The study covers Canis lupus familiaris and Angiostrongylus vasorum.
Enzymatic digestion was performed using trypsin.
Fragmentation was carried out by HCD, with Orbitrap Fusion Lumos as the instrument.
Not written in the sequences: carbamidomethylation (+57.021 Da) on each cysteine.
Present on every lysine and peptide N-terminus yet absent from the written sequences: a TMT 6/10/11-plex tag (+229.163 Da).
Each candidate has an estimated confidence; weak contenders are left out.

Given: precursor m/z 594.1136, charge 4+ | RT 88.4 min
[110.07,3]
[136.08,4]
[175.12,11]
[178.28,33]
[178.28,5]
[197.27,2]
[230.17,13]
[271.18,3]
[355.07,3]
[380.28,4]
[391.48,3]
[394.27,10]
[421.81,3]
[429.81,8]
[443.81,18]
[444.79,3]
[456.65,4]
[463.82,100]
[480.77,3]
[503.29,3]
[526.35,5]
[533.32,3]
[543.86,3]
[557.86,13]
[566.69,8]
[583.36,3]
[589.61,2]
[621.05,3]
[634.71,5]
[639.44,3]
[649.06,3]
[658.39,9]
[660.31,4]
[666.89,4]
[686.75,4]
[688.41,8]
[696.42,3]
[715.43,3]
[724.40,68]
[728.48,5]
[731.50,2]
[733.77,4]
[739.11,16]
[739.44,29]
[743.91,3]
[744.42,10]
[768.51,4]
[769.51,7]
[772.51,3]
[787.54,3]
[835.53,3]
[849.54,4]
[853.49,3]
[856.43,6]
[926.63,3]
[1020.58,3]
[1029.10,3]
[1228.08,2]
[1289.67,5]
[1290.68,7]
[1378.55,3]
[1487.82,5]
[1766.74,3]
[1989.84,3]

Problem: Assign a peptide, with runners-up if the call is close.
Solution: TVKVPMMSDPKAILR
Reliability: near certain, 99%

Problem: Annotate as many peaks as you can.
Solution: 175.12 y1, 230.17 cleaved tag, 271.18 y2-NH3, 394.27 b3^2, 443.81 b4^2, 463.82 y6^2, 526.35 int(PKA), 557.86 b6^2, 589.61 precursor-H2O^4, 634.71 b11^3, 639.44 int(PKAI), 658.39 b12^3, 666.89 b8^2, 724.40 b9^2, 733.77 b14^3, 744.42 y11^2, 787.54 b3, 926.63 y6, 1487.82 y11